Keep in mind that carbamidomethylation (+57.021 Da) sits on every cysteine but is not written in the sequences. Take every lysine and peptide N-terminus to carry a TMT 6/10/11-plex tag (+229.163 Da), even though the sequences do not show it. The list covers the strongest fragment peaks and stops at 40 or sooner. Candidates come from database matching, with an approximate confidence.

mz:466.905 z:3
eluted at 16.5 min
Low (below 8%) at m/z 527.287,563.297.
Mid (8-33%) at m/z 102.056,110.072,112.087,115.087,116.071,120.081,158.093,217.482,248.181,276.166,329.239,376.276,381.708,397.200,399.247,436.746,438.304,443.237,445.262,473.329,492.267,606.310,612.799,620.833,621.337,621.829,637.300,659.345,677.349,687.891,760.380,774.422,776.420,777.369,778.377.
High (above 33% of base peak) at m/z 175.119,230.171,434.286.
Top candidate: GGFDRPSYDR
Chance of being right: 90%
PTMs: only the fixed ones
Monoisotopic mass: 1397.6891 Da
Backbone bonds with an ion: 3 of 9
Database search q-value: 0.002
Neutral mass: 1397.693 Da
Stretches of unproven order: G1-D4, P6-D9
Annotation: 175.119 = y1 +R | 637.300 = y5 | 397.200 = y6^2 +R | 606.310 = b4 | 381.708 = b5^2 +R | 612.799 = b9^2 | 158.093 = y1-17 | 112.087 = imm. R-17 | 120.081 = imm. F | 230.171 = tag ion

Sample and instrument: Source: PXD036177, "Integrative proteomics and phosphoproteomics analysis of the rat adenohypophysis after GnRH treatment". Sample organism: Rattus norvegicus. Sample conditions: material: adenohypophysis; multiplexed conditions: negative control and GnRH (gonadorelin) treated. Digestion of the proteins employed trypsin. These are HCD spectra acquired on Q Exactive HF.